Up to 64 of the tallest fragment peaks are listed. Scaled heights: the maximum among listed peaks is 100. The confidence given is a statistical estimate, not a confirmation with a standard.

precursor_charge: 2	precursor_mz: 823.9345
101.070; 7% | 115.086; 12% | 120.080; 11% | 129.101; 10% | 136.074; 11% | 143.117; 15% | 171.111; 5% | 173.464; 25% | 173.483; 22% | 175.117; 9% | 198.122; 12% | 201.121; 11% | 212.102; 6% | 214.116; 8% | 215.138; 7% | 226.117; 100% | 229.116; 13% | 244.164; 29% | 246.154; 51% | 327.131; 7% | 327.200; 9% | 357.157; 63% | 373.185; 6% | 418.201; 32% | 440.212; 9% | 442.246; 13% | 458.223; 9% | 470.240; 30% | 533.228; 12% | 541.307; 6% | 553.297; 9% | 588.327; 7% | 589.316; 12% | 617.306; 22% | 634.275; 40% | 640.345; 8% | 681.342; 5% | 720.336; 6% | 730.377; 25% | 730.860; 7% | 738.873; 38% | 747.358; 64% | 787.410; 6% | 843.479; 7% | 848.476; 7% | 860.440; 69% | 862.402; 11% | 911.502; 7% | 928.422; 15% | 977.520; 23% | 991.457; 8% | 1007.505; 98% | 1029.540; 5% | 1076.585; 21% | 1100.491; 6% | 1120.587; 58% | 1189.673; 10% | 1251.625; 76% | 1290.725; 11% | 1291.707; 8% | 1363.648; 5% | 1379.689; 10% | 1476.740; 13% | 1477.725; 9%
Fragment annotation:
101.070,Q immonium
120.080,F immonium
143.117,a2+
171.111,b2+
175.117,y1+
198.122,int PQ-CO
215.138,int IT
226.117,int PQ
246.154,y2+
357.157,int PQM
373.185,int QML
418.201,y4+
470.240,int IPQM
533.228,y5+
617.306,int PQMLF
634.275,y6+
640.345,b6+
681.342,y12-H2O++
738.873,y13++
747.358,y7+
787.410,b7+
860.440,y8+
1007.505,y9+
1120.587,y10+
1251.625,y11+
1379.689,y12+
1476.740,y13+
Match: GIPQMLFIITDGDAR
P(correct): 0.99
Competing matches: none in contention
PTMs: none
Mass error: +2.8 ppm
Cleavages seen: 12 of 14
Taxon: Labeo rohita
Residues the ladder does not order: G1-I2, G12-D13

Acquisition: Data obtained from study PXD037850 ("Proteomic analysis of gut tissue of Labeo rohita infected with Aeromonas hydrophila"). Organism of origin: Labeo rohita. Proteins were proteolysed with trypsin. Acquisition details: instrument Orbitrap Fusion, fragmentation HCD.